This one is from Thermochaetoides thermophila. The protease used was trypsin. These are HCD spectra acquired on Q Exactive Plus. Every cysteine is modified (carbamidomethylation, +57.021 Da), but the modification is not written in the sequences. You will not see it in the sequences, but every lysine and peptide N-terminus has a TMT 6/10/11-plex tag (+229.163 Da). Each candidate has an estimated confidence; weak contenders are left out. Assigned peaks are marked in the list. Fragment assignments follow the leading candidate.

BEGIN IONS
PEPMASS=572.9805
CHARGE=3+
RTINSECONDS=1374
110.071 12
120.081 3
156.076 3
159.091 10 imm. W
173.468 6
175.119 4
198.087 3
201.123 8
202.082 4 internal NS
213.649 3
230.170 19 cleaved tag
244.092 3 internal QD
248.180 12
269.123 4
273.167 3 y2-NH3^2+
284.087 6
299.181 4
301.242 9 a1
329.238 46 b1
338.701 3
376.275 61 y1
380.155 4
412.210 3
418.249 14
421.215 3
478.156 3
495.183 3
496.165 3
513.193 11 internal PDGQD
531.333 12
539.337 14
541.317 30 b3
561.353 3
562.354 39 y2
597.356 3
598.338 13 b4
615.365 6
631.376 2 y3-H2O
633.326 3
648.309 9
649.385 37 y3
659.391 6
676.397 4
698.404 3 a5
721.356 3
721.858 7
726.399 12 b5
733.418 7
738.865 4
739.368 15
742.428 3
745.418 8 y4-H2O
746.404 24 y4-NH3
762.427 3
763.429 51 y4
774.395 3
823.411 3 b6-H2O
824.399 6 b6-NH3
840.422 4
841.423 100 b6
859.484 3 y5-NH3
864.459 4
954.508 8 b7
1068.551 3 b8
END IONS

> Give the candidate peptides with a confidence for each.
* VPDGQDINSWK [0.99]

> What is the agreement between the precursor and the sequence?
Calc. m/z 572.9822, error -3.0 ppm.

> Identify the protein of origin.
lytic cellulose monooxygenase (C4-dehydrogenating) (CTHT_0007530, G0RYQ6, Chaetomium thermophilum), residues 97 to 107.